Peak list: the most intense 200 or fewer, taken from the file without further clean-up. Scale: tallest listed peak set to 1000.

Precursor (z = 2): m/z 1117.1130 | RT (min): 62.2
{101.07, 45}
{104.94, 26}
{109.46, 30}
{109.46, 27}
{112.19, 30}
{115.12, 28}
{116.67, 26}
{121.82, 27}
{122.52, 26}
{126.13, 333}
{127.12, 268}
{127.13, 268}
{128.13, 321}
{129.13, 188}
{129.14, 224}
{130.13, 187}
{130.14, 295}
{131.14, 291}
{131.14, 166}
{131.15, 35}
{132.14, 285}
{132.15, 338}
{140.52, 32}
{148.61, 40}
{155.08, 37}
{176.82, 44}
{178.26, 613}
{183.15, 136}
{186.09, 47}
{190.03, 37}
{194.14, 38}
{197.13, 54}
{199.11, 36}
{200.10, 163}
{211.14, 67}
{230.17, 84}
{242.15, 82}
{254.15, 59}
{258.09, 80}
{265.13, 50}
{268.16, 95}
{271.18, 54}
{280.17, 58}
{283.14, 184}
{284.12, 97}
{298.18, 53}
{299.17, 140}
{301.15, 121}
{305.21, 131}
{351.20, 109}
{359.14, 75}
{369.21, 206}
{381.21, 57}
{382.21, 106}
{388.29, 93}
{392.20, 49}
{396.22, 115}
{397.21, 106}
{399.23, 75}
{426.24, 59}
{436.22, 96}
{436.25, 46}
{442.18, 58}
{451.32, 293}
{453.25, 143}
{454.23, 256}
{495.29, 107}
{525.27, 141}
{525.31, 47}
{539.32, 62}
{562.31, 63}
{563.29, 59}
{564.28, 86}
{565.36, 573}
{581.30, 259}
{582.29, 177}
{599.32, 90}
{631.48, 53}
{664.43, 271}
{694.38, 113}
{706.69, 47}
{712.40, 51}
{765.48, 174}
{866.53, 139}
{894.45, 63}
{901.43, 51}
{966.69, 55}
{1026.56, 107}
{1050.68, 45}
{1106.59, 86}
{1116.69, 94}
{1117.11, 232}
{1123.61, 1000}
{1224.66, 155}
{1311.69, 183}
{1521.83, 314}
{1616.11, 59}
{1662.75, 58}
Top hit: QATLGAGLPISTPC(cam)TTVNK(tmtpro)
Confidence: 0.99
Competing matches: none close
Error: +0.3 ppm
Bond coverage: 13 of 18
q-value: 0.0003
Protein match: Acetyl-CoA acetyltransferase, mitochondrial (Acat1, Q8QZT1)
Location: 103-121
Protein's organism: Mus musculus
Residues the ladder does not order: Q1-A2, L4-G7, P9-I10
Ion assignments: [(451.32, "y1 +K(tmtpro)"), (565.36, "y2 +N"), (664.43, "y3 +V"), (765.48, "y4 +T"), (866.53, "y5 +T"), (1026.56, "y6 +C(cam)"), (1123.61, "y7 +P"), (1224.66, "y8 +T"), (1311.69, "y9 +S"), (1521.83, "y11 +PI"), (200.10, "b2 +QA"), (301.15, "b3 +T"), (599.32, "b7"), (712.40, "b8 +L"), (1106.59, "y7-NH3"), (283.14, "b3-H2O"), (284.12, "b3-NH3"), (396.22, "b4-H2O"), (397.21, "b4-NH3"), (453.25, "b5-H2O"), (454.23, "b5-NH3"), (525.27, "b6-NH3"), (581.30, "b7-H2O"), (582.29, "b7-NH3"), (694.38, "b8-H2O"), (101.07, "a1"), (183.15, "int(LP-CO)"), (186.09, "int(GAG)"), (199.11, "int(TP)"), (211.14, "int(LP)"), (242.15, "int(LGA)"), (258.09, "int(PC(cam))"), (268.16, "int(GLP)"), (280.17, "int(PIS-H2O)"), (298.18, "int(PIS)"), (299.17, "int(LGAG)"), (359.14, "int(TPC(cam))"), (399.23, "int(PIST)"), (305.21, "intact tag"), (126.13, "reporter ion"), (127.12, "reporter ion"), (127.13, "reporter ion"), (128.13, "reporter ion"), (129.13, "reporter ion"), (129.14, "reporter ion"), (130.13, "reporter ion"), (130.14, "reporter ion"), (131.14, "reporter ion"), (131.14, "reporter ion"), (131.15, "reporter ion"), (132.14, "reporter ion"), (132.15, "reporter ion")]

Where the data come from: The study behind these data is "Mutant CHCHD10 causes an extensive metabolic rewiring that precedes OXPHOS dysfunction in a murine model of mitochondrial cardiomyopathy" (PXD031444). Organism: Mus musculus. The protease here was trypsin. Spectra were acquired by HCD fragmentation; the instrument was Orbitrap Fusion Lumos.